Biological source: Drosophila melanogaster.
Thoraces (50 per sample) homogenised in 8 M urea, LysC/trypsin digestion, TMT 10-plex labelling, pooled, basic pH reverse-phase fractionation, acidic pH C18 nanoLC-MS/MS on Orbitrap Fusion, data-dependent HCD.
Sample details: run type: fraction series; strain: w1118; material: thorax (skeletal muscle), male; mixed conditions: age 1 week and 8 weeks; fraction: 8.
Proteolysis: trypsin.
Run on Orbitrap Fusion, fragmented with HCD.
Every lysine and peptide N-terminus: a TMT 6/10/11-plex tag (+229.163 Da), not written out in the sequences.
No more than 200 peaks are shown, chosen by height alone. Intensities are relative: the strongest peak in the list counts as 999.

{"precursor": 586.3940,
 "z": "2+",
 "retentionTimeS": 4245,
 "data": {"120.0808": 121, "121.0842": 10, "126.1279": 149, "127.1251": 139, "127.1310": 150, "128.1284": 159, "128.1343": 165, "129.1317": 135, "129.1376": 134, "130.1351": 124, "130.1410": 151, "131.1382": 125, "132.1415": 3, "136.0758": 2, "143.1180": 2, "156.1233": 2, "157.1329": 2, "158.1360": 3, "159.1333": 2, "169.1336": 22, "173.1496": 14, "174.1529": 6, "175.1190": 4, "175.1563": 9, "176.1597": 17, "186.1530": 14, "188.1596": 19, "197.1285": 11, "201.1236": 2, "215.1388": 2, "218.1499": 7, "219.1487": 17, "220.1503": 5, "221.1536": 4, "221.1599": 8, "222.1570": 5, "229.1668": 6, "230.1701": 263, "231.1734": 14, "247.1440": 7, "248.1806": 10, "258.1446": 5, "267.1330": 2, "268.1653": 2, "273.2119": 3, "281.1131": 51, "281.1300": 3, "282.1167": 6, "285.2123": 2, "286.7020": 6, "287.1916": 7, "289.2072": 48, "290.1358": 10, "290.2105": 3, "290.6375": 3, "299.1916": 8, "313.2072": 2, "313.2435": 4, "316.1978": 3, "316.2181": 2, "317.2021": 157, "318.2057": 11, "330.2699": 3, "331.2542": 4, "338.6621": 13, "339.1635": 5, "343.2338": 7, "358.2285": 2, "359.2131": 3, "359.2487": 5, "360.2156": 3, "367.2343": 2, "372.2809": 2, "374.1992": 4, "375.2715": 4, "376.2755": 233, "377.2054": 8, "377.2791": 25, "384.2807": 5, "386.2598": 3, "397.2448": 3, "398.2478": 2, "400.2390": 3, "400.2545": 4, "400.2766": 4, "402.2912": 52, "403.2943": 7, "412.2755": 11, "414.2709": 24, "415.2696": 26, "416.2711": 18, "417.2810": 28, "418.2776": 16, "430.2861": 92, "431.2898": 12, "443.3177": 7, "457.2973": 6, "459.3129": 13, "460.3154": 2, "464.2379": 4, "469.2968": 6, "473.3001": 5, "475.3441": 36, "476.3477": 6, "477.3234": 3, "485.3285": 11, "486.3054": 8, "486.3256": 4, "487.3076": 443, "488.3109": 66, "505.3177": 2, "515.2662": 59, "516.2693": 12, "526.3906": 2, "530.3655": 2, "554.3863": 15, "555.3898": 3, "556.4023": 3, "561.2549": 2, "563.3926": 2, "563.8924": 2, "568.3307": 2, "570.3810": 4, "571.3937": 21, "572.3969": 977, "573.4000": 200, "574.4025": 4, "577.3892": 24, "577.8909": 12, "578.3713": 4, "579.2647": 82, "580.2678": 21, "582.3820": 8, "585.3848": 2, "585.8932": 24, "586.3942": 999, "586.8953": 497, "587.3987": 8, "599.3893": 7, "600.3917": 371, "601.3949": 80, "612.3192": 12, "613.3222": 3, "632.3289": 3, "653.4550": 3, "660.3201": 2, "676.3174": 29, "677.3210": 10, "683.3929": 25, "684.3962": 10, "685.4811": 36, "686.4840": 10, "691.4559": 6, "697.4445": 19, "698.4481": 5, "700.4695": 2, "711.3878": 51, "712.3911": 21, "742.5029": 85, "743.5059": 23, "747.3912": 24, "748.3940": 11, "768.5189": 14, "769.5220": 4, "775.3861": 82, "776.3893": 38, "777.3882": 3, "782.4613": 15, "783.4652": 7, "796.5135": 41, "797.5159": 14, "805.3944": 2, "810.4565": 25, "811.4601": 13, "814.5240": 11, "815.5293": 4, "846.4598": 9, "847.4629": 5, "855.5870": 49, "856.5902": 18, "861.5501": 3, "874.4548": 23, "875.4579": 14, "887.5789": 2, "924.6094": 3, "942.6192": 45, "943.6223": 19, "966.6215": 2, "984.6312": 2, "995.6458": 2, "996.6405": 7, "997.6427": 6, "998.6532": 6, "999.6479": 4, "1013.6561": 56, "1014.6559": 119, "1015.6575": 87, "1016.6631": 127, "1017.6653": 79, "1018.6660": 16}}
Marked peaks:
376.28: y1
475.34: y2
572.40: y3
685.48: y4
742.50: y5
855.59: y6
317.20: b1
430.29: b2
487.31: b3
600.39: b4
697.44: b5
796.51: b6
359.25: y1-NH3
554.39: y3-H2O
412.28: b2-H2O
469.30: b3-H2O
582.38: b4-H2O
289.21: a1
402.29: a2
459.31: a3
768.52: a6
577.39: precursor-H2O(2+)
586.39: precursor(2+)
169.13: int PV-CO
197.13: int PV
268.17: int GIP
367.23: int GIPV
230.17: tag ion
126.13: tag reporter
127.13: tag reporter
127.13: tag reporter
128.13: tag reporter
128.13: tag reporter
129.13: tag reporter
129.14: tag reporter
130.14: tag reporter
130.14: tag reporter
131.14: tag reporter
132.14: tag reporter 13C
231.17: tag ion 13C
290.21: a1 13C
318.21: b1 13C
377.28: y1 13C
403.29: a2 13C
431.29: b2 13C
460.32: a3 13C
476.35: y2 13C
488.31: b3 13C
555.39: y3-H2O 13C
573.40: y3 13C
574.40: y3 13C2
577.89: precursor-H2O(2+) 13C
586.90: precursor(2+) 13C
587.40: precursor(2+) 13C2
601.39: b4 13C
686.48: y4 13C
698.45: b5 13C
743.51: y5 13C
769.52: a6 13C
797.52: b6 13C
856.59: y6 13C
Peptide call: SLGIPVK [near certain]
Molecular formula: C49[13C]8H100N10[15N]2O13
Monoisotopic mass: 1170.7742 Da
Precursor mass error: -0.6 ppm
Bond coverage: 6 of 6
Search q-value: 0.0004
From protein: GH11762p (Dmel\CG9512, Q9VY05)
Residues: 334-340
Observed mass: 1170.773 Da